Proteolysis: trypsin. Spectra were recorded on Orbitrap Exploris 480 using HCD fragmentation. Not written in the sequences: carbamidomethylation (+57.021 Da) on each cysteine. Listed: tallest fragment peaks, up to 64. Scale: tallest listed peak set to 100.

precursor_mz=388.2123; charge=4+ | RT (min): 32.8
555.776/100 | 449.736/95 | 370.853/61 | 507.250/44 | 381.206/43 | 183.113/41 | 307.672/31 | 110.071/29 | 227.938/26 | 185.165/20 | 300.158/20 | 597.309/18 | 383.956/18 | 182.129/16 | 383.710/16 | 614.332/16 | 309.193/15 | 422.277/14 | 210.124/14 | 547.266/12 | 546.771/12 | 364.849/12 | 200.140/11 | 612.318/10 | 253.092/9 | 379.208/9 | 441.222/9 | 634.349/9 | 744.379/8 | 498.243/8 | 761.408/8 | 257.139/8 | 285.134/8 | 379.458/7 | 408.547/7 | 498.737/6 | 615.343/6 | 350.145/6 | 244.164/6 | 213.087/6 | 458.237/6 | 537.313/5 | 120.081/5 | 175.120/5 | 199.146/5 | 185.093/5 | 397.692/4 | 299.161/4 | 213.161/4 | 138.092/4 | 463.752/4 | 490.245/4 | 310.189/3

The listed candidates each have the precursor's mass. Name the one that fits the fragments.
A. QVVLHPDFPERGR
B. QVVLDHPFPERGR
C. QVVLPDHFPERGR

QVVLPDHFPERGR, candidate C.

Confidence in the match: 99%
Annotation:
110.07	imm H
120.08	imm F
175.12	y1
185.09	int(PD-CO)
185.17	int(VL-CO)
199.15	int(VV)
200.14	a2
210.12	b2-H2O
213.09	int(PD)
213.16	int(VL)
253.09	int(DH)
257.14	int(HF-CO)
285.13	int(HF)
299.16	y5-NH3^2
300.16	y7^3
307.67	y5^2
309.19	b3-H2O
350.15	int(PDH)
370.85	y9^3
381.21	y6^2
383.71	parent-H2O^4
383.96	parent-NH3^4
408.55	y10^3
422.28	b4-H2O
441.22	y7-NH3^2
449.74	y7^2
498.24	y8-H2O^2
498.74	y8-NH3^2
507.25	y8^2
546.77	y9-H2O^2
547.27	y9-NH3^2
555.78	y9^2
597.31	y5-NH3
612.32	y10^2
614.33	y5
744.38	y6-NH3
761.41	y6